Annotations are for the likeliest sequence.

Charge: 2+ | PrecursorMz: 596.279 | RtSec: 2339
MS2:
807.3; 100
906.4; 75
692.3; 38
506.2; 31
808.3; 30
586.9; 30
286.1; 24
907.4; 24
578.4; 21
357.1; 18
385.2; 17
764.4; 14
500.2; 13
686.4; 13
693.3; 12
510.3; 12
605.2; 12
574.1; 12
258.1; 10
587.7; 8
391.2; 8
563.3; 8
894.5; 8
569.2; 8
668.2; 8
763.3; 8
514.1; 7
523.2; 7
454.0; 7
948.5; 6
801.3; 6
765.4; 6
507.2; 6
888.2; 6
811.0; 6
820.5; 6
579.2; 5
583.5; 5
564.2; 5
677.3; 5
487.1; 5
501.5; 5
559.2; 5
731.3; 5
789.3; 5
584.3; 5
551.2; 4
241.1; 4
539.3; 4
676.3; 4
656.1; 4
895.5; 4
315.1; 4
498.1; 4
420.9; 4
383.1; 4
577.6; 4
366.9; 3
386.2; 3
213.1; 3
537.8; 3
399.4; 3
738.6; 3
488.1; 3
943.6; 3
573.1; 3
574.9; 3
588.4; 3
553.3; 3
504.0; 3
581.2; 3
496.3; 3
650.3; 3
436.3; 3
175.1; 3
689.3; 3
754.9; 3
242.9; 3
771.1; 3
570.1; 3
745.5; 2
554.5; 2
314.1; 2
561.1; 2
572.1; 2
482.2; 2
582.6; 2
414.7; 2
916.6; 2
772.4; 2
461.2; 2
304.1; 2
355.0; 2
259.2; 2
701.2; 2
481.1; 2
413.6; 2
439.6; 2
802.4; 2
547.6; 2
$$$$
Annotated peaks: 175.1 = y(1), 304.1 = y(2), 391.2 = y(3), 506.2 = y(4), 605.2 = y(5), 692.3 = y(6), 807.3 = y(7), 906.4 = y(8), 510.3 = y(9) 2+, 286.1 = b(3), 385.2 = b(4), 500.2 = b(5), 686.4 = b(7), 801.3 = b(8), 482.2 = b(5)-H2O, 569.2 = b(6)-H2O, 668.2 = b(7)-H2O, 258.1 = a(3), 357.1 = a(4), 386.2 = b(4) iso1, 507.2 = y(4) iso1, 570.1 = b(6)-H2O iso1, 693.3 = y(6) iso1, 802.4 = b(8) iso1, 808.3 = y(7) iso1, 907.4 = y(8) iso1
First choice: N(deam)GIVDSVDSER
Estimated confidence: 0.98
Modified residues: deamidation on N1
Formula: C47H78N14O22
Cleavages seen: 9 of 10
Protein match: DNA-directed RNA polymerase subunit beta (rpoB, A0A4Q0T5U3)
Residues: 832-842
Measured neutral mass: 1190.543 Da
Order not fixed by the main ion series: N1-G2

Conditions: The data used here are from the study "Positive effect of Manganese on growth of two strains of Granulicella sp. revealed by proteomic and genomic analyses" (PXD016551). Material from Granulicella sp. was analysed. Experimental condition: strain: 5B5; genome: CP046444; material: cells (cytosolic protein extract); time: day 4 of growth; medium: PSYL5 medium. The sample was digested using trypsin. Run on LTQ Orbitrap Velos, fragmented with CID. Expect fragment mass errors of up to 0.5 m/z.